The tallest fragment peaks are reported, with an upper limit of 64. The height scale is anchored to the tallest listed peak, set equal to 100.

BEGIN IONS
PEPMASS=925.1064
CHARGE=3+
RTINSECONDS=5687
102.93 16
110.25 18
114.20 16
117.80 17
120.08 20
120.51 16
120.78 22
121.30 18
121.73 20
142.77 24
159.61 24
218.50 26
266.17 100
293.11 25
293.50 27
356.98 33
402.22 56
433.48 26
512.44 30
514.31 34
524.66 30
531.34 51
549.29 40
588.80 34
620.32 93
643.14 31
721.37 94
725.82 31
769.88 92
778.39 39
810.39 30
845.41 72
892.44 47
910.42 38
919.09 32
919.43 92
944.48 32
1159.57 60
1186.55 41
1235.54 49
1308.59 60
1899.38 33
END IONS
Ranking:
#1 (+229.16)-GDFATGNNNDNTFSQVSEDLRSR [90%]
Modifications: a TMT 6/10/11-plex tag on the N-terminus
Chemical formula: C111[13C]4H178N35[15N]O44
Error: +2.6 ppm
Bonds covered: 9 of 22
Neutral mass: 2772.297 Da
Peaks accounted for: {"imm(F)": 120.08, "y4++": 266.17, "b2+": 402.22, "y4-NH3+": 514.31, "y4+": 531.34, "b3+": 549.29, "y10++": 588.80, "b4+": 620.32, "b5+": 721.37, "y13++": 769.88, "b6+": 778.39, "y7-NH3+": 845.41, "b7+": 892.44, "prec-H2O+++": 919.09, "prec-NH3+++": 919.43, "y8-NH3+": 944.48, "y10-NH3+": 1159.57, "y21++": 1186.55, "b10+": 1235.54}

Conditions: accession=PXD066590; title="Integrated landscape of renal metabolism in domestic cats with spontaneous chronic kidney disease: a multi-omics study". Material from Felis catus was analysed. Sample conditions: material: kidney medulla. The protease used was trypsin. Recorded on Orbitrap Fusion Lumos.